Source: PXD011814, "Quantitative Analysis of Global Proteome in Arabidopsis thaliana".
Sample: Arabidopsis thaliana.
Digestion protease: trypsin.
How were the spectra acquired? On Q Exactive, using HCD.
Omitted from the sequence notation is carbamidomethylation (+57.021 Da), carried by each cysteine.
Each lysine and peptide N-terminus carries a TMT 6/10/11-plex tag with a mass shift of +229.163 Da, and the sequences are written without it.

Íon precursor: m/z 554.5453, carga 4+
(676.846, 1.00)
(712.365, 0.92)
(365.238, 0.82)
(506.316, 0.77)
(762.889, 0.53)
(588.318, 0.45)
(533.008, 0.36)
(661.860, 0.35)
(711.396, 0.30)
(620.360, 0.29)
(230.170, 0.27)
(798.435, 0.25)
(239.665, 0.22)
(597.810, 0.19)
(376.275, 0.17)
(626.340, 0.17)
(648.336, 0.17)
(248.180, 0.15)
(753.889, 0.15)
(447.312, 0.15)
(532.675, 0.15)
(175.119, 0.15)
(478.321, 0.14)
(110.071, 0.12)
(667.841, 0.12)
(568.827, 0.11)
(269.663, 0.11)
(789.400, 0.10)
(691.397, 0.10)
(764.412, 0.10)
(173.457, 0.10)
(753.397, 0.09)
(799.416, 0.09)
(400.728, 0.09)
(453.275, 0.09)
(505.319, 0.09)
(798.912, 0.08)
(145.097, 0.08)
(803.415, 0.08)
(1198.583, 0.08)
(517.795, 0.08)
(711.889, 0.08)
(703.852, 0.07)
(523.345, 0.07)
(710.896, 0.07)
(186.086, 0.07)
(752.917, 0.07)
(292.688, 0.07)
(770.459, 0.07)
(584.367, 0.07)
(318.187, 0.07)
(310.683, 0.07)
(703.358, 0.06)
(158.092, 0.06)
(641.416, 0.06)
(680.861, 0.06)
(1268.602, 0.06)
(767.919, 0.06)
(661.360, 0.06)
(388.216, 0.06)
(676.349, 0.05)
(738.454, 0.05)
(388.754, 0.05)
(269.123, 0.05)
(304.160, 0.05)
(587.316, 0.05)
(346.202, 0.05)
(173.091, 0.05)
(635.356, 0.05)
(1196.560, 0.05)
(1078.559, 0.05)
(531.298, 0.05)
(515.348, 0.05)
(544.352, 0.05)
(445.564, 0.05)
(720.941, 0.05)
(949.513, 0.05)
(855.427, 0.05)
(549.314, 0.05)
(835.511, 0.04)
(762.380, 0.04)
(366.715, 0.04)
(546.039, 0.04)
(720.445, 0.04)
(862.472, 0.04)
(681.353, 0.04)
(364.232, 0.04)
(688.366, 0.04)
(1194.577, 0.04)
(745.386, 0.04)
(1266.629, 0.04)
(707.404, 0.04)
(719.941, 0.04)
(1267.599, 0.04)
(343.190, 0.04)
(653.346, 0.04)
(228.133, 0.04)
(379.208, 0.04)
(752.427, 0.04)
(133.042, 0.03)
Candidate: YLNATAGTCEEMIKR [50%]; else YLNATAGTCEEMLKR [50%]
These differ only by I and L, which have the same mass.
Peak labels, assuming the first:
m/z 133.042: imm(C(cam))
m/z 145.097: AT-CO internal
m/z 158.092: y1-NH3
m/z 173.091: AT internal
m/z 175.119: y1
m/z 186.086: NA internal
m/z 228.133: LN internal
m/z 230.170: whole tag
m/z 365.238: a1
m/z 388.754: y4^2+
m/z 453.275: y5^2+
m/z 478.321: a2
m/z 506.316: b2
m/z 515.348: y2-NH3
m/z 517.795: y6^2+
m/z 597.810: y7^2+
m/z 620.360: b3
m/z 648.336: y8^2+
m/z 667.841: y9-H2O^2+
m/z 676.846: y9^2+
m/z 691.397: b4
m/z 703.358: y10-H2O^2+
m/z 703.852: y10-NH3^2+
m/z 712.365: y10^2+
m/z 753.889: y11-H2O^2+
m/z 762.889: y11^2+
m/z 789.400: y12-H2O^2+
m/z 855.427: y13^2+